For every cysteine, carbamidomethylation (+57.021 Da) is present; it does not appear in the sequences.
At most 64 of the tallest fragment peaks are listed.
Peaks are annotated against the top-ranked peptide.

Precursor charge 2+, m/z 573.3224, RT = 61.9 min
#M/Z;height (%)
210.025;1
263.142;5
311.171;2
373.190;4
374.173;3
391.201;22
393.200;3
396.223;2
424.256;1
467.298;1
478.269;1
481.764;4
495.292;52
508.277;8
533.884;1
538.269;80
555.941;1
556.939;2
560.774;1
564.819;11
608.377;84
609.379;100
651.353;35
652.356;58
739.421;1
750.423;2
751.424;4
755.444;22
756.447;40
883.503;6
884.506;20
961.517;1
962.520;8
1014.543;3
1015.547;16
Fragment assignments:
mz,ion
263.142,y2+
391.201,y3+
538.269,y4+
651.353,y5+
750.423,y6+
961.517,y8+
396.223,b4+
495.292,b5+
608.377,b6+
755.444,b7+
883.503,b8+
1014.543,b9+
373.190,y3-H2O+
374.173,y3-NH3+
478.269,b5-NH3+
467.298,a5+
311.171,internal PNV
424.256,internal IPNV
Top candidate: AIPNVLFQML, 0.99
Calculated monoisotopic mass: 1144.6315 Da | Error: -1.1 ppm | Backbone bonds with an ion: 7 of 9 | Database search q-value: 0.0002 | Protein match: Pyruvate carboxylase (pycA, A0A0H3JRU9) | Precursor neutral mass: 1144.630 Da | Peptide ends: one end was not made by the enzyme | Residues the ladder does not order: A1-I2, P3-N4

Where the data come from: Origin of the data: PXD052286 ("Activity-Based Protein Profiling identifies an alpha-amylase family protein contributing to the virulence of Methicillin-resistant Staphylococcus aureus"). The sample comes from Staphylococcus aureus. Activity-based protein profiling was used to find active retaining glycosidases in methicillin-resistant Staphylococcus aureus as possible drug targets. Live USA300 JE2 cells were labelled with a cocktail of three biotinylated glycosidase probes or with DMSO vehicle, in three biological replicates, and the probe-bound proteins were enriched on streptavidin and identified by LC-MS/MS. Candidate enzymes were then tested by CRISPRi silencing for growth, biofilm formation and virulence. The sample: strain: USA300 JE2; material: cells; medium: tryptic soy agar with 100 mM MgCl2; time: 24 h growth; extract: streptavidin enrichment of probe-labelled proteins. The peptides come from proteins digested with trypsin. Fragment spectra were generated by CID and measured on LTQ Orbitrap.